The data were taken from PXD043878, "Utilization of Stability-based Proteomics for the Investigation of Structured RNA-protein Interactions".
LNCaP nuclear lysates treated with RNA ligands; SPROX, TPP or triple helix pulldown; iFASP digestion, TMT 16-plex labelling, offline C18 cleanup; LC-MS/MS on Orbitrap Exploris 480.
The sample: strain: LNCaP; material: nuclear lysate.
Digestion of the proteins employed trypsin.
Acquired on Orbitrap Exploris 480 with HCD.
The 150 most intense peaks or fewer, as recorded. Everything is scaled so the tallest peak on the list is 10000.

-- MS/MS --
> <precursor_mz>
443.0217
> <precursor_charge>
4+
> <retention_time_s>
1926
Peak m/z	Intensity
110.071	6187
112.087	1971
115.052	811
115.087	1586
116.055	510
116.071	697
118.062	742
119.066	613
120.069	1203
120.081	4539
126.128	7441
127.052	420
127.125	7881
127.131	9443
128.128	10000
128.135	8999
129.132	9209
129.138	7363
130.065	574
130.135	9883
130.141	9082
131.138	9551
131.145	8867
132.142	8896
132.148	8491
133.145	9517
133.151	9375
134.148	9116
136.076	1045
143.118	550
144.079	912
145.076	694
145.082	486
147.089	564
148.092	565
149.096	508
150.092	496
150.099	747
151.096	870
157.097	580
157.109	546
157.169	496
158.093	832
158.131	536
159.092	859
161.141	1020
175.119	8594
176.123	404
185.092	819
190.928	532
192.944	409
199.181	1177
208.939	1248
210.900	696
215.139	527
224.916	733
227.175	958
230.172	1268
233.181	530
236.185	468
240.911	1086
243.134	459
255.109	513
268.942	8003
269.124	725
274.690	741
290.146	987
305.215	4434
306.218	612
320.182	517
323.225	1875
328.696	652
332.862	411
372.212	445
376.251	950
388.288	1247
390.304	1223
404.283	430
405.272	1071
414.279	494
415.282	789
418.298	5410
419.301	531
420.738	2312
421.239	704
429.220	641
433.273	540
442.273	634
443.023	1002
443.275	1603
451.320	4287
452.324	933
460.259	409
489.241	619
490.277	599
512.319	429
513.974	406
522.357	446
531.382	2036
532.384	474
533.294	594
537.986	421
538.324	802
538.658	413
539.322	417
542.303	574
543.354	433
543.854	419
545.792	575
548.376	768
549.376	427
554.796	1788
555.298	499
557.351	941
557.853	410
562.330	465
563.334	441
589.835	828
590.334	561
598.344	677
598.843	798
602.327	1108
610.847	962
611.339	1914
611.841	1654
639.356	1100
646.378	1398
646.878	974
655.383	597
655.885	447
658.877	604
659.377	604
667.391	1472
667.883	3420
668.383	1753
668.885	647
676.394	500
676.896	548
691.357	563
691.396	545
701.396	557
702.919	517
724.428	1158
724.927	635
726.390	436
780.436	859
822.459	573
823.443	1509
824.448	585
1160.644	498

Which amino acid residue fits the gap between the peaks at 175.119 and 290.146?
The interval measures 115.027 and matches aspartate (D), residue mass 115.027.

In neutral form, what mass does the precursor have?
Take the m/z, subtract 1.00728, multiply what remains by 4, and you get 1768.058 Da.

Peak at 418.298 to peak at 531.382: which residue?
Gap 113.084: leucine or isoleucine (L/I), residue mass 113.084.

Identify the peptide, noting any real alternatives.
(+304.21)-LLLERPSPIRDR
Conf.: high, 99%
Also possible: none in contention

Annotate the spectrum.
* 112.087 = Imm-R-NH3
* 126.128 = reporter
* 127.125 = reporter
* 127.131 = reporter
* 128.128 = reporter
* 128.135 = reporter
* 129.132 = reporter
* 129.138 = reporter
* 130.135 = reporter
* 130.141 = reporter
* 131.138 = reporter
* 131.145 = reporter
* 132.142 = reporter
* 132.148 = reporter
* 133.145 = reporter
* 133.151 = reporter
* 134.148 = reporter
* 157.109 = y1-H2O
* 158.093 = y1-NH3
* 175.119 = y1
* 176.123 = y1 isotope
* 290.146 = y2
* 305.215 = cleaved tag
* 306.218 = cleaved tag isotope
* 320.182 = y5-NH3²⁺
* 328.696 = y5²⁺
* 332.862 = y8³⁺
* 372.212 = y6²⁺
* 390.304 = a1
* 418.298 = b1
* 419.301 = b1 isotope
* 420.738 = y7²⁺
* 421.239 = y7²⁺ isotope
* 429.220 = y3-NH3
* 443.023 = precursor⁴⁺
* 443.275 = precursor⁴⁺ isotope
* 490.277 = y8-NH3²⁺
* 512.319 = int. LLER
* 531.382 = b2
* 532.384 = b2 isotope
* 542.303 = y4-NH3
* 554.796 = y9-NH3²⁺
* 555.298 = y9-NH3²⁺ isotope
* 557.351 = b7²⁺
* 557.853 = b7²⁺ isotope
* 610.847 = y10-H2O²⁺
* 611.339 = y10-NH3²⁺
* 611.841 = y10-NH3²⁺ isotope
* 639.356 = y5-NH3
* 667.391 = y11-H2O²⁺
* 667.883 = y11-NH3²⁺
* 668.383 = y11-NH3²⁺ isotope
* 668.885 = y11-NH3²⁺ 2nd isotope
* 676.394 = y11²⁺
* 676.896 = y11²⁺ isotope
* 726.390 = y6-NH3
* 822.459 = y7-H2O
* 823.443 = y7-NH3
* 824.448 = y7-NH3 isotope

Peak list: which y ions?
y1, y2, y5, y6, y7, y8 and y11.

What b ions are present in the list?
b1, b2 and b7.

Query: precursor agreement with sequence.
The mass error is -3.8 ppm, as the calculated m/z is 443.0234.

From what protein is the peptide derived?
RNA-binding protein 15 (RBM15, Q96T37), residues 694 to 705.